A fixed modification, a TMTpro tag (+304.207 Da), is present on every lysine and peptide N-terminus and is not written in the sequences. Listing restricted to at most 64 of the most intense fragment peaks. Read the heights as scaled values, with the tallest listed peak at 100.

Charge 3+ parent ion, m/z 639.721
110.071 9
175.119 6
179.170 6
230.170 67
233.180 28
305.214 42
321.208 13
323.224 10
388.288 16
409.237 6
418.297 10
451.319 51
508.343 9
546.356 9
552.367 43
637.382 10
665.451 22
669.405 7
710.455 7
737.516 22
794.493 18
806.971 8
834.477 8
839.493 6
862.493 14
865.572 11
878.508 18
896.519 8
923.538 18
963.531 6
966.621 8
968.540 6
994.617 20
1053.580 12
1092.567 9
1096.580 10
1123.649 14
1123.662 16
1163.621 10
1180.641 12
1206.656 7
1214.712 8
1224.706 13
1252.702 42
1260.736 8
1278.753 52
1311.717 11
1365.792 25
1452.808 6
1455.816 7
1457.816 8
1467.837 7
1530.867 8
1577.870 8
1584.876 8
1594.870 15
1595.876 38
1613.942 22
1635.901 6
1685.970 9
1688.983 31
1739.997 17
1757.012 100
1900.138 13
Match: KQEEELTK
Posterior probability: 0.99
Modified residues: only the fixed ones
Formula: C66[13C]21H148N14[15N]6O26
Monoisotopic mass: 1916.1400 Da
Precursor neutral mass: 1916.141 Da
Order not fixed by the main ion series: none
Assigned peaks: 305.214 = whole tag, 451.319 = y1, 552.367 = y2, 665.451 = y3, 737.516 = b1, 794.493 = y4, 865.572 = b2, 923.538 = y5, 966.621 = a3, 994.617 = b3, 1123.662 = b4, 1163.621 = y7-NH3, 1180.641 = y7, 1224.706 = a5, 1252.702 = b5, 1365.792 = b6

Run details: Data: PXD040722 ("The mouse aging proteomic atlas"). The sample was sourced from Mus musculus. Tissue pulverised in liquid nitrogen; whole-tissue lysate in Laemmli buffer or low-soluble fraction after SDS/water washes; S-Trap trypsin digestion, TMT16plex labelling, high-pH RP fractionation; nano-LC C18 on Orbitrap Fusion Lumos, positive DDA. The sample: strain: C57BL/6J; genotype: wild type; mixed in run: ages 6, 15, 24 and 30 months. Peptides were generated by digestion with trypsin. Data acquired on Orbitrap Fusion Lumos.